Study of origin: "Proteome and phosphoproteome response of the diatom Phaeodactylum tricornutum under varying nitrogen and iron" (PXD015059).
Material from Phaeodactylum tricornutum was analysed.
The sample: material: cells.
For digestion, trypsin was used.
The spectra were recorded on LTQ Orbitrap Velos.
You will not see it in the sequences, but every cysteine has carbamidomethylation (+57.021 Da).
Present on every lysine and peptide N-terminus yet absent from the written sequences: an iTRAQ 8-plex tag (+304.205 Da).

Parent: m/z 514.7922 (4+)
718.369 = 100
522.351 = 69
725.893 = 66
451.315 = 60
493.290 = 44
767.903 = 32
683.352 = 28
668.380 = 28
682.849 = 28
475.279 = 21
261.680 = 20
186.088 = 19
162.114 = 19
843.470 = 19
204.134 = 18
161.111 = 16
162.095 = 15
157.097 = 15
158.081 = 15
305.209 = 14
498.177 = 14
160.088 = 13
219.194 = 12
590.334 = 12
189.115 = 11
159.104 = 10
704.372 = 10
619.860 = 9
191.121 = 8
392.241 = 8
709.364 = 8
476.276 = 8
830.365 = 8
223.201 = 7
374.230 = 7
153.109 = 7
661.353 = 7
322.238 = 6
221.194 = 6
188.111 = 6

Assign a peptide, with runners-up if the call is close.
STIDGVDRSEAVAK
Confidence: high

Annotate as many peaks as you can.
157.097 (internal GV), 261.680 (y2 2+), 305.209 (tag ion), 392.241 (b1), 451.315 (y1), 475.279 (b2-H2O), 493.290 (b2), 522.351 (y2), 590.334 (y8 2+), 668.380 (y10 2+), 682.849 (b10 2+), 683.352 (b10 2+ 13C), 709.364 (b11-H2O 2+), 718.369 (b11 2+), 725.893 (y11 2+), 767.903 (b12 2+)

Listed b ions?
b1, b2, b10, b11 and b12.

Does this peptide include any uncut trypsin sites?
n = 1; after R8.